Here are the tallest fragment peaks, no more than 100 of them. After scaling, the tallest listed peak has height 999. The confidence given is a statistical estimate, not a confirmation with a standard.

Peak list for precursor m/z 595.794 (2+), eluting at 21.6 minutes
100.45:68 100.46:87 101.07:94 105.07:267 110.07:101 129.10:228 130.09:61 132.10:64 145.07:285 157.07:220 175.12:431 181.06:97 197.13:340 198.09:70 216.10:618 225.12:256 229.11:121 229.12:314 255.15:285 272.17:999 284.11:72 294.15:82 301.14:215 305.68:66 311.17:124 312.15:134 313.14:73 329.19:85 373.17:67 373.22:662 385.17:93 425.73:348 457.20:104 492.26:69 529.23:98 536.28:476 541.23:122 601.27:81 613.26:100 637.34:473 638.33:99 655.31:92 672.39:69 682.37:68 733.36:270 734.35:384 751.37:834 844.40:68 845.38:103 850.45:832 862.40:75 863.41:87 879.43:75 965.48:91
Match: [Gln->pyro-Glu]-QLSQNTYTPR
Estimated probability: 0.99
Mods: cyclisation to pyroglutamate on the N-terminus
Molecular formula: C51H79N15O18
Calculated mass: 1189.5728 Da
Matched intensity: 57%
Bond coverage: 8 of 9
Protein match: Transferrin receptor protein 1 (Tfrc, Q62351)
Organism: Mus musculus
Precursor neutral mass: 1189.573 Da
Assignments: 175.12: y1 +R | 272.17: y2 +P | 373.22: y3 +T | 536.28: y4 +Y | 637.34: y5 +T | 751.37: y6 +N | 879.43: y7 +Q | 225.12: b2 +[Gln->pyro-Glu]-QL | 312.15: b3 +S | 655.31: b6 +QNT | 255.15: y2-NH3 | 733.36: y6-H2O | 734.35: y6-NH3 | 862.40: y7-NH3 | 294.15: b3-H2O | 197.13: a2 | 198.09: int. SQ-H2O | 216.10: int. SQ | 101.07: imm Q

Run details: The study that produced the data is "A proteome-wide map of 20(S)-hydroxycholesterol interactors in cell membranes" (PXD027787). The biological source of the sample is Mus musculus. Proteins were digested with trypsin. Frag. method: HCD.